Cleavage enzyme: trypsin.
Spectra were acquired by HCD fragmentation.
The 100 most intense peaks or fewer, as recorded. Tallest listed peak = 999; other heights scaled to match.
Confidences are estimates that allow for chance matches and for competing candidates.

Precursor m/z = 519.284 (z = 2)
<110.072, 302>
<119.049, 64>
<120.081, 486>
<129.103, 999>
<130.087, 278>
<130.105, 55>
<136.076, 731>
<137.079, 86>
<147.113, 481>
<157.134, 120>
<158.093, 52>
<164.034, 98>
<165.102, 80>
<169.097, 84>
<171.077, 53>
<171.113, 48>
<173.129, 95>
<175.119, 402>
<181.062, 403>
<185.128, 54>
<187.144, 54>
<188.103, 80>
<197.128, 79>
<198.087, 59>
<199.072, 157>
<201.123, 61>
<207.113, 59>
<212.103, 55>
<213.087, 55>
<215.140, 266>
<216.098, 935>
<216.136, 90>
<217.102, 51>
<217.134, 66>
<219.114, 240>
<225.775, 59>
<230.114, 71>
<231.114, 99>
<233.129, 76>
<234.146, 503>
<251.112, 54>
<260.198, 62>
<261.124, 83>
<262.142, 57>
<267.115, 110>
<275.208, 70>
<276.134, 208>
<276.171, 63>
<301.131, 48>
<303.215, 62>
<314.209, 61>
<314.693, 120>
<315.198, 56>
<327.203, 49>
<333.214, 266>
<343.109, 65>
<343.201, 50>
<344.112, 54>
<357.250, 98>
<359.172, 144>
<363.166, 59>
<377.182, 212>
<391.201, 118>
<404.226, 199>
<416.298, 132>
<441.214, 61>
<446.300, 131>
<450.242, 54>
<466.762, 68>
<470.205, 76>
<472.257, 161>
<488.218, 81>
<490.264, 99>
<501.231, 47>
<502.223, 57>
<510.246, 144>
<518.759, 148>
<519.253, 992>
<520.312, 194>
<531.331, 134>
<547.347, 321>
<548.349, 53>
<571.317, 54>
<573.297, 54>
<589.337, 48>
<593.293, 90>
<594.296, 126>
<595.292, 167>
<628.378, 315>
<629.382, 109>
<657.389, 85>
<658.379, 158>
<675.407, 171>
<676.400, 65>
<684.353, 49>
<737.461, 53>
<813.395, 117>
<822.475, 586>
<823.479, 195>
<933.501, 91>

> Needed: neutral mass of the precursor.
Mass (neutral) 1036.553 Da, computed as (m/z − 1.00728) × 2.

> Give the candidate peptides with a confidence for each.
SQFQTLVSK
Probability correct: 99%

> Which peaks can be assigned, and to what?
ion	m/z
y1-H2O	129.10
b2	216.10
y7	822.48
y2	234.15
imm. F	120.08
y1	147.11
y5	547.35
y1-NH3	130.09
y3	333.21
y4-NH3²⁺	215.14
int. FQT	377.18
y7 M+1	823.48
y6	675.41
y6-NH3	658.38
b2-NH3	199.07
int. FQT-H2O	359.17
y4	446.30
int. FQTL	490.26
y8-NH3	933.50
y2-H2O	216.14
y6-H2O	657.39
a2	188.10
y8-H2O²⁺	466.76
int. TLV	314.21
b3	363.17
b2-H2O	198.09
y1-H2O M+1	130.11
y5 M+1	548.35
b2 M+1	217.10
int. QTL	343.20
Further peaks fit a co-eluting peptide: ALQHYAELPDIKR [z=3] - y1 175.12, b2 185.13, y2 303.22, y3 416.30, y4 531.33, y5 628.38, b6 684.35, b7 813.40